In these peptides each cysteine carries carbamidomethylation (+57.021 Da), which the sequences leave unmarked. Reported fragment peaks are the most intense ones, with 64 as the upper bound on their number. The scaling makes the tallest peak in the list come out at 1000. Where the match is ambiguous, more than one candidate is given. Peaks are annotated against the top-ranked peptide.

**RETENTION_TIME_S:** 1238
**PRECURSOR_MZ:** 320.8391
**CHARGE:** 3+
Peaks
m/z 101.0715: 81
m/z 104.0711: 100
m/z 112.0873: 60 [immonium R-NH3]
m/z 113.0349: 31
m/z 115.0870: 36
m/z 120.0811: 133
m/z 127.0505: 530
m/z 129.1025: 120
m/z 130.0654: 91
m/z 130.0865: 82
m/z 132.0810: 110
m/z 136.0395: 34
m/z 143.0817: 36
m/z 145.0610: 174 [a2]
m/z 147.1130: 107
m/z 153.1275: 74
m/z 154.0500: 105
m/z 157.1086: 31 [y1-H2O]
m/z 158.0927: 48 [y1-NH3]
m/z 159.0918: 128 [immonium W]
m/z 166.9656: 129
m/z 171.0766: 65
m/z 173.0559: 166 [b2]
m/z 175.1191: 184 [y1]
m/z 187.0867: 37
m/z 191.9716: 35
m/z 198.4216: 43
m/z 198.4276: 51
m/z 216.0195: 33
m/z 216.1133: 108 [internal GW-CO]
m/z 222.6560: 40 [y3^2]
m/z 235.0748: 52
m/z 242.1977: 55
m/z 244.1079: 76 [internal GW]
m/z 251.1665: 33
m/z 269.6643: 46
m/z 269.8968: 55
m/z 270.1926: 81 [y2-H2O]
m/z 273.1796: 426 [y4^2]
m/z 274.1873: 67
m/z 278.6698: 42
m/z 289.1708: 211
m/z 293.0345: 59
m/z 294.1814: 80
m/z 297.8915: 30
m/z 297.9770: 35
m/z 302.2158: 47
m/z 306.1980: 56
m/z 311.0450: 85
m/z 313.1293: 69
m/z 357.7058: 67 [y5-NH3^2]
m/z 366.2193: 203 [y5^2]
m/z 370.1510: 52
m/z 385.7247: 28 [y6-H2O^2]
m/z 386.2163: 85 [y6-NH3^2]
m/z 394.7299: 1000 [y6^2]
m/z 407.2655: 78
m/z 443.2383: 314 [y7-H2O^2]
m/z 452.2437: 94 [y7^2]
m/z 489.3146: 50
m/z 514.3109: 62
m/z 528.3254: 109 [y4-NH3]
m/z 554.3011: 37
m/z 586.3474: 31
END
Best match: GDGWTRIR
Conf.: almost certain
Could also be: none found
Mass error: +1.8 ppm
Share of listed intensity explained: 50%
Cleavages seen: 6 of 7
Measured neutral mass: 959.495 Da
Order taken from the database: R6-I7

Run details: The sample derives from Homo sapiens. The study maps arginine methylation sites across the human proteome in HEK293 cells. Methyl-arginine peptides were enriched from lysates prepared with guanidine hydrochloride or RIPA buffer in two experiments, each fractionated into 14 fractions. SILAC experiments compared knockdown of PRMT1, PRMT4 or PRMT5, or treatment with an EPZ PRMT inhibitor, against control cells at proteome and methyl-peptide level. Recorded for this sample: strain: HEK293; material: cells; fraction: 02. The digestion used trypsin. The spectra were recorded with HCD fragmentation.